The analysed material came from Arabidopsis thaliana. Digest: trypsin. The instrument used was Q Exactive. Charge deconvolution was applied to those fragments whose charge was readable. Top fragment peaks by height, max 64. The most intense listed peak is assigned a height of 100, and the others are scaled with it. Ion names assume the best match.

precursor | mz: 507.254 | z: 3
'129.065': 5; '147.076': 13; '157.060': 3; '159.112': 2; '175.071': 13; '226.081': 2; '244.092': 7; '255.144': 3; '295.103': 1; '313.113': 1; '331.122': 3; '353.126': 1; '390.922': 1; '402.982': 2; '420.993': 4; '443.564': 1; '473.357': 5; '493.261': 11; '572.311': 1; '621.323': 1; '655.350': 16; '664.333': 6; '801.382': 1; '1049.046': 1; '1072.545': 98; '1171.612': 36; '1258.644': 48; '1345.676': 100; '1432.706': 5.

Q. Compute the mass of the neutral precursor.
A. 1518.740 Da, obtained as 3 × (m/z − 1.00728).

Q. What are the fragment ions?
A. 147.076 (a2), 157.060 (b2-H2O), 175.071 (b2), 244.092 (b3-H2O), 255.144 (y2-NH3), 331.122 (b4-H2O), 493.261 (y9++), 655.350 (y6), 664.333 (y13-H2O++), 1072.545 (y10), 1171.612 (y11), 1258.644 (y12), 1345.676 (y13), 1432.706 (y14)

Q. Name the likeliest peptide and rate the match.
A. SSSSVSSSRPSAQPR
Assignment confidence: firm

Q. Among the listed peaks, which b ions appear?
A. b2.

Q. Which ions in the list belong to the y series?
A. y6, y9, y10, y11, y12, y13 and y14.

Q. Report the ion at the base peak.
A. That peak, m/z 1345.676, is y13: the last 13 residues (SSVSSSRPSAQPR), charge 1+.

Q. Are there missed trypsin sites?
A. It has none.